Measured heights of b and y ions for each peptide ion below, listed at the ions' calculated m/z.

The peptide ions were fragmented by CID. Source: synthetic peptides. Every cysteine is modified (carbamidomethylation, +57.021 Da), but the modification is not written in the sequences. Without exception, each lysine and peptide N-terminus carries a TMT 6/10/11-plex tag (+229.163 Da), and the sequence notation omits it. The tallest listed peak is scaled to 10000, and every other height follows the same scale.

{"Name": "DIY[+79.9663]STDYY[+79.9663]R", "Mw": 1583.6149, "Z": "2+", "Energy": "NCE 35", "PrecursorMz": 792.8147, "mass": [345.20, 418.15, 458.28, 564.18, 581.21, 620.72, 696.24, 701.31, 797.29, 884.32, 889.39, 1004.42, 1127.35, 1167.48, 1240.43, 1410.51], "RelativeIntensity": [3201, 900, 1300, 700, 10000, 200, 1200, 1899, 200, 1300, 500, 9600, 1100, 1300, 2000, 900], "label": ["b(1)", "y(2)", "b(2)", "y(7) 2+", "y(3)", "y(8) 2+", "y(4)", "b(3)", "y(5)", "y(6)", "b(5)", "b(6)", "y(7)", "b(7)", "y(8)", "b(8)"]}

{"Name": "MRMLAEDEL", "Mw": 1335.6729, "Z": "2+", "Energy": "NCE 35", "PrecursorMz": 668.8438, "mass": [381.22, 416.74, 481.26, 488.74, 517.31, 538.78, 576.25, 603.30, 648.35, 761.44, 832.47, 961.52, 976.48, 1076.54, 1205.59], "RelativeIntensity": [200, 200, 1300, 100, 300, 10000, 100, 5498, 200, 200, 200, 300, 200, 300, 200], "label": ["b(4) 2+", "b(5) 2+", "b(6) 2+", "y(8) 2+", "b(2)", "b(7) 2+", "y(5)", "b(8) 2+", "b(3)", "b(4)", "b(5)", "b(6)", "y(8)", "b(7)", "b(8)"]}

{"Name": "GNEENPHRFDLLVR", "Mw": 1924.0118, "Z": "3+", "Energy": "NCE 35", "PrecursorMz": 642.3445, "mass": [387.27, 401.23, 459.78, 500.36, 504.24, 528.31, 530.28, 576.84, 582.29, 615.38, 633.86, 655.83, 659.32, 698.38, 713.34, 762.45, 769.88, 773.36, 819.92, 826.42, 875.96], "RelativeIntensity": [200, 400, 200, 4500, 400, 400, 1600, 1100, 800, 800, 2400, 300, 2200, 2100, 10000, 1000, 2400, 1899, 300, 4600, 4600], "label": ["y(3)", "b(2)", "y(7) 2+", "y(4)", "b(7) 2+", "y(8) 2+", "b(3)", "y(9) 2+", "b(8) 2+", "y(5)", "y(10) 2+", "b(9) 2+", "b(4)", "y(11) 2+", "b(10) 2+", "y(6)", "b(11) 2+", "b(5)", "y(13) 2+", "b(12) 2+", "b(13) 2+"]}

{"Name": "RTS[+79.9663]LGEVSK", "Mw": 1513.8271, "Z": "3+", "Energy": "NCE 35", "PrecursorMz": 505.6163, "mass": [193.64, 244.16, 281.69, 327.66, 346.21, 376.28, 384.20, 386.27, 412.72, 463.31, 477.24, 487.32, 526.77, 562.38, 570.29, 691.42, 748.44, 861.52], "RelativeIntensity": [100, 100, 100, 300, 100, 1801, 100, 200, 2100, 5200, 10000, 2200, 2700, 4299, 1500, 1100, 1400, 600], "label": ["b(1) 2+", "b(2) 2+", "y(3) 2+", "b(3) 2+", "y(4) 2+", "y(1)", "b(4) 2+", "b(1)", "b(5) 2+", "y(2)", "b(6) 2+", "b(2)", "b(7) 2+", "y(3)", "b(8) 2+", "y(4)", "y(5)", "y(6)"]}

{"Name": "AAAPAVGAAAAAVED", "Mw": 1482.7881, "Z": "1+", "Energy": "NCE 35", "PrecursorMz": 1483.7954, "mass": [443.28, 540.33, 611.37, 710.44, 767.46, 838.50, 909.54, 980.57, 1041.52, 1051.61, 1112.56, 1122.65, 1221.72, 1350.76], "RelativeIntensity": [1700, 400, 2900, 4700, 2100, 4199, 5801, 7402, 1400, 8599, 300, 10000, 8799, 7002], "label": ["b(3)", "b(4)", "b(5)", "b(6)", "b(7)", "b(8)", "b(9)", "b(10)", "y(12)", "b(11)", "y(13)", "b(12)", "b(13)", "b(14)"]}

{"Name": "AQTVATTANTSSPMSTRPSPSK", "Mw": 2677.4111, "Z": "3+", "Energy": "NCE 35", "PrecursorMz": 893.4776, "mass": [301.21, 376.28, 429.27, 450.78, 463.31, 501.30, 530.31, 560.36, 610.34, 629.38, 647.39, 658.86, 700.42, 702.38, 744.45, 745.90, 796.42, 801.47, 853.44, 900.55, 902.51, 939.48, 967.99, 973.55, 990.01, 1001.59, 1016.52, 1025.53, 1060.04, 1075.06, 1087.59, 1088.63, 1108.56, 1125.58, 1152.08, 1188.64, 1189.61, 1219.67, 1275.67, 1316.72, 1362.71, 1403.75, 1490.78, 1590.80, 1591.83, 1705.87, 1778.88, 1877.96, 1979.01], "RelativeIntensity": [1428, 952, 2380, 238, 238, 357, 3809, 3333, 238, 5713, 357, 5000, 5000, 2380, 7500, 4404, 1786, 3096, 2856, 476, 1190, 3691, 4524, 1190, 6069, 476, 1190, 10000, 1666, 4644, 1310, 1666, 119, 3928, 1071, 595, 4644, 357, 833, 4167, 1071, 1071, 1428, 119, 357, 476, 119, 238, 238], "label": ["b(1)", "y(1)", "b(2)", "y(6) 2+", "y(2)", "y(7) 2+", "b(3)", "y(3)", "y(9) 2+", "b(4)", "y(4)", "y(10) 2+", "b(5)", "y(11) 2+", "y(5)", "y(12) 2+", "y(13) 2+", "b(6)", "y(14) 2+", "y(6)", "b(7)", "y(16) 2+", "b(17) 2+", "b(8)", "y(17) 2+", "y(7)", "b(18) 2+", "y(18) 2+", "b(19) 2+", "y(19) 2+", "b(9)", "y(8)", "b(20) 2+", "y(20) 2+", "b(21) 2+", "b(10)", "y(21) 2+", "y(9)", "b(11)", "y(10)", "b(12)", "y(11)", "y(12)", "b(14)", "y(13)", "y(14)", "b(16)", "y(16)", "y(17)"]}

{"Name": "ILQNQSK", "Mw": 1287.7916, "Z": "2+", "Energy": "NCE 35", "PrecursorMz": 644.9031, "mass": [343.25, 376.28, 456.34, 463.31, 473.78, 584.40, 591.37, 698.44, 705.41, 826.50, 833.47, 913.53, 946.55], "RelativeIntensity": [4500, 3701, 3401, 2300, 500, 2800, 2900, 1500, 3301, 1899, 4099, 1200, 10000], "label": ["b(1)", "y(1)", "b(2)", "y(2)", "y(6) 2+", "b(3)", "y(3)", "b(4)", "y(4)", "b(5)", "y(5)", "b(6)", "y(6)"]}

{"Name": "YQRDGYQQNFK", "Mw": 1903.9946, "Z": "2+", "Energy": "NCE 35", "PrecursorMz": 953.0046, "mass": [376.28, 393.23, 521.29, 523.34, 634.81, 637.39, 677.39, 691.84, 756.89, 765.45, 792.42, 849.44, 893.50, 1012.50, 1056.57, 1113.59, 1140.56, 1228.62, 1268.62, 1382.67, 1512.78, 1529.73], "RelativeIntensity": [600, 200, 300, 400, 200, 400, 1000, 200, 200, 600, 9600, 100, 400, 100, 100, 10000, 200, 1500, 200, 200, 100, 300], "label": ["y(1)", "b(1)", "b(2)", "y(2)", "b(8) 2+", "y(3)", "b(3)", "b(9) 2+", "y(10) 2+", "y(4)", "b(4)", "b(5)", "y(5)", "b(6)", "y(6)", "y(7)", "b(7)", "y(8)", "b(8)", "b(9)", "y(10)", "b(10)"]}

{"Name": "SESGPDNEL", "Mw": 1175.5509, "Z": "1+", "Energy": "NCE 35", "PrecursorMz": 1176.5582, "mass": [446.24, 533.28, 587.27, 590.30, 644.29, 687.35, 731.32, 802.38, 916.42, 1045.46], "RelativeIntensity": [1100, 1000, 100, 1000, 100, 100, 200, 10000, 1801, 4299], "label": ["b(2)", "b(3)", "y(5)", "b(4)", "y(6)", "b(5)", "y(7)", "b(6)", "b(7)", "b(8)"]}

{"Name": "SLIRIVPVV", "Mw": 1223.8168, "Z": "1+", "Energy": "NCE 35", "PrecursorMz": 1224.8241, "mass": [430.29, 543.37, 682.46, 699.47, 795.55, 812.56, 908.63, 911.62, 1008.68, 1107.75], "RelativeIntensity": [1000, 1801, 8198, 3000, 10000, 1400, 500, 2600, 300, 2900], "label": ["b(2)", "b(3)", "y(6)", "b(4)", "y(7)", "b(5)", "y(8)", "b(6)", "b(7)", "b(8)"]}

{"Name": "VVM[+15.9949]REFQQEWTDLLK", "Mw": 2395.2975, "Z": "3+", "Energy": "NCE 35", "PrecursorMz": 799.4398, "mass": [376.28, 489.36, 602.44, 696.86, 717.47, 768.92, 789.90, 818.52, 897.94, 954.48, 1004.60], "RelativeIntensity": [5000, 3333, 8335, 5000, 3333, 1666, 1666, 3333, 10000, 3333, 3333], "label": ["y(1)", "y(2)", "y(3)", "b(9) 2+", "y(4)", "y(10) 2+", "b(10) 2+", "y(5)", "b(12) 2+", "b(13) 2+", "y(6)"]}